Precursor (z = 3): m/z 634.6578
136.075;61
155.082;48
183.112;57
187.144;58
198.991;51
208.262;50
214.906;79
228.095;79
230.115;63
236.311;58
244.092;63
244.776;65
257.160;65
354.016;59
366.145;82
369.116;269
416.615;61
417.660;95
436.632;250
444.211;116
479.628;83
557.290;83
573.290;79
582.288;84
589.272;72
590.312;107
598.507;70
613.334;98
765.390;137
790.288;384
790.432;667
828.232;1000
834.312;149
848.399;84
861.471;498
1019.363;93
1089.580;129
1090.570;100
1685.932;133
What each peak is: {"590.312": "y5", "790.432": "y7 +SL", "861.471": "y8 +A", "444.211": "b4", "557.290": "b5 +L", "573.290": "y5-17", "187.144": "a2"}
Matches:
- LTNDLQNNQASLQDLSK, 0.90
Chemical formula: C78H132N24O31; Mass error: +1.3 ppm; Intensity explained: 28%; Protein: Uncharacterized protein (GSPATT00038472001, A0CHV3); Position in protein: 154-170; Organism: Paramecium tetraurelia; Neutral mass: 1900.952 Da; Residues whose order the peaks leave open: L1-D4, Q6-Q9, S11-L12, Q13-K17

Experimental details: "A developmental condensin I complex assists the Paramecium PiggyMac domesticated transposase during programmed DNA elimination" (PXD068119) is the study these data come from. Origin (species): Paramecium tetraurelia. Enzymatic digestion was performed using trypsin. Acquisition instrument: timsTOF Pro 2.